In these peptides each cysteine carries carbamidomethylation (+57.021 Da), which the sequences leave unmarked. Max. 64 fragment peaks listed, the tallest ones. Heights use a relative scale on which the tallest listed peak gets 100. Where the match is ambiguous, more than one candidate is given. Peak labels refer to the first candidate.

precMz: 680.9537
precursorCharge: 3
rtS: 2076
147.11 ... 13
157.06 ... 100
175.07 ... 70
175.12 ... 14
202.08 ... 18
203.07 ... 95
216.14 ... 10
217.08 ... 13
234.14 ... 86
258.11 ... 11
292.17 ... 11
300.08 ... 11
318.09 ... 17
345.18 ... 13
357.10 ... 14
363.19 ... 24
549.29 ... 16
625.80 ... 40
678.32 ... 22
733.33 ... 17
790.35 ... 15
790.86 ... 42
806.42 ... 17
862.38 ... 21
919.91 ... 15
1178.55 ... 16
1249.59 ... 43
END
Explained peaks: 147.11 -> y1 +K, 234.14 -> y2 +S, 363.19 -> y3 +E, 549.29 -> y5 +SV, 678.32 -> y6 +E, 806.42 -> y7 +K, 1178.55 -> y10 +DEQ, 1249.59 -> y11 +A, 733.33 -> y13^2 +SE, 790.35 -> y14^2 +N, 862.38 -> y16^2 +GS, 919.91 -> y17^2 +D, 203.07 -> b2 +SD, 318.09 -> b3 +D, 216.14 -> y2-18, 345.18 -> y3-18, 300.08 -> b3-18, 357.10 -> b4-18, 175.07 -> a2, 202.08 -> SN internal, 217.08 -> SE internal, 258.11 -> EQ internal
Likeliest peptide: SDDGSNSEADEQKESVESK (0.99)
Mods: none; Calculated monoisotopic mass: 2039.8403 Da; Mass error: -0.5 ppm; Share of listed intensity explained: 74%; Bond coverage: 12 of 18; Observed mass: 2039.839 Da; Residues the ladder does not order: S1-D2, G4-S5, S7-E8, D10-Q12, S15-V16

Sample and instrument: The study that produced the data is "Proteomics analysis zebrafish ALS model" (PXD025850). Species sampled: Danio rerio. Enzymatic digestion was performed using trypsin. The measurements were made on Q Exactive.